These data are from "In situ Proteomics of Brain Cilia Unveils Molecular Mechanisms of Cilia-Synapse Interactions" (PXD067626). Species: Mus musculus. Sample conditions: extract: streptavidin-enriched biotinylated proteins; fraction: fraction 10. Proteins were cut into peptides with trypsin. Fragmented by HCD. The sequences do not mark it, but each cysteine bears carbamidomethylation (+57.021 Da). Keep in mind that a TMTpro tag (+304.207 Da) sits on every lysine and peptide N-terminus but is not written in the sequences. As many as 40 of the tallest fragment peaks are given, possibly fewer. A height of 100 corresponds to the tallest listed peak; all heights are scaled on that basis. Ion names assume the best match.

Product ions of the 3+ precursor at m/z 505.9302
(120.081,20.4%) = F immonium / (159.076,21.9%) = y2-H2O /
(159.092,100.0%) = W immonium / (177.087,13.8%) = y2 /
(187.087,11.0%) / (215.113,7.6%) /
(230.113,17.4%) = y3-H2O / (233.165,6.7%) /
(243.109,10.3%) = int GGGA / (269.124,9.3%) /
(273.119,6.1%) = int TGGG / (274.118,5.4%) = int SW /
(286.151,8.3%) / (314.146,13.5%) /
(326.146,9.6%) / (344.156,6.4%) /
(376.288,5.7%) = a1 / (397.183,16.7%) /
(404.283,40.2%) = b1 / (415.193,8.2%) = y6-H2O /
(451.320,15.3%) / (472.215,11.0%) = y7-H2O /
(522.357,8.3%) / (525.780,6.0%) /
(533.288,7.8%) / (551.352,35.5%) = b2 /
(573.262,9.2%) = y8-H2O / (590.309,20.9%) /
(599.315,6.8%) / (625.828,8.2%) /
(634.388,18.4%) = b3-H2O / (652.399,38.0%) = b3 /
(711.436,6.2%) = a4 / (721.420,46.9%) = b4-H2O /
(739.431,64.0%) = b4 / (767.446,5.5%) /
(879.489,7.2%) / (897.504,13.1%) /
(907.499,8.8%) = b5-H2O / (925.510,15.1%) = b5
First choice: VFTSWTGGGAAAS (confident)
Mods: only the fixed ones | Chemical formula: C62[13C]7H103N15[15N]2O21 | Calculated mass: 1514.7690 Da | Mass error: -0.1 ppm | Bond coverage: 6 of 12 | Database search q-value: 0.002 | Protein match: Protease 1 (P15636) | Taxon: Achromobacter lyticus | Cleavage: one end was not made by the enzyme